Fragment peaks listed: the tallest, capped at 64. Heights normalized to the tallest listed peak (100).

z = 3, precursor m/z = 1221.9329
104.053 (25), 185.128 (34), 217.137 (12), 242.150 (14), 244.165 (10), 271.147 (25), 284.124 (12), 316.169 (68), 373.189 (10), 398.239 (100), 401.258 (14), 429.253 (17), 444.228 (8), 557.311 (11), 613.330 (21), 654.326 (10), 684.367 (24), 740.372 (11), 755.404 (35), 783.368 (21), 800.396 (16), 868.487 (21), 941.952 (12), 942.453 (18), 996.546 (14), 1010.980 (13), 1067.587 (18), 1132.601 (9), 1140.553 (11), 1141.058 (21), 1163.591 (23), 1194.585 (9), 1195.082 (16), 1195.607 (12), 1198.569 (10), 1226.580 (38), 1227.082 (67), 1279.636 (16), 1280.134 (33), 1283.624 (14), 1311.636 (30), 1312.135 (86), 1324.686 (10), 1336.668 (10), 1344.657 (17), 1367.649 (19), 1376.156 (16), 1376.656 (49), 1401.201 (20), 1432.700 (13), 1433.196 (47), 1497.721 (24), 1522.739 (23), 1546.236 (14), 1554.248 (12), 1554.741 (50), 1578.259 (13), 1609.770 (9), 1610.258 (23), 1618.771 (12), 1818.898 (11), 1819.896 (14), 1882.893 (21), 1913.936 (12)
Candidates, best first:
#1 LAMLQNELEGLGDIFHPM[+15.9949]NAEEQAQLAASQPGPK	99%
PTMs: oxidation on M18 | Calculated monoisotopic mass: 3662.7709 Da | Intensity explained: 72% | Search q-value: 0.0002 | Organism: Homo sapiens
Annotated peaks:
| m/z | ion |
|---|---|
| 104.053 | Imm-M |
| 185.128 | b2 |
| 242.150 | int(LQ) |
| 244.165 | y2 |
| 316.169 | b3 |
| 373.189 | int(MLQ) |
| 398.239 | y4 |
| 401.258 | a4 |
| 429.253 | b4 |
| 444.228 | int(AMLQ) |
| 557.311 | b5 |
| 613.330 | y6 |
| 654.326 | b6-NH3 |
| 684.367 | y7 |
| 755.404 | y8 |
| 783.368 | b7-NH3 |
| 800.396 | b7 |
| 868.487 | y9 |
| 941.952 | y18^2 |
| 942.453 | y18^2 iso1 |
| 996.546 | y10 |
| 1067.587 | y11 |
| 1140.553 | y21^2 |
| 1141.058 | y21^2 iso1 |
| 1194.585 | y23-CH4SO^2 |
| 1195.082 | y23-CH4SO^2 iso1 |
| 1195.607 | b11-NH3 |
| 1226.580 | y23^2 |
| 1227.082 | y23^2 iso1 |
| 1279.636 | y25-CH4SO^2 |
| 1280.134 | y25-CH4SO^2 iso1 |
| 1311.636 | y25^2 |
| 1312.135 | y25^2 iso1 |
| 1324.686 | y13 |
| 1367.649 | b13-NH3 |
| 1376.156 | y26^2 |
| 1376.656 | y26^2 iso1 |
| 1432.700 | y27^2 |
| 1554.248 | y29^2 |
| 1818.898 | y18-CH4SO |
| 1819.896 | y18-CH4SO iso1 |
| 1882.893 | y18 |

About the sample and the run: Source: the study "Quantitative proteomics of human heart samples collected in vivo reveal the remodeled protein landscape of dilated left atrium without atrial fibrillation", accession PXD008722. The analysed material came from Homo sapiens. The sample: material: right atrium biopsy; clinical group: mitral valve regurgitation; fraction: 1. Protease: trypsin. Measured on Q Exactive (HCD).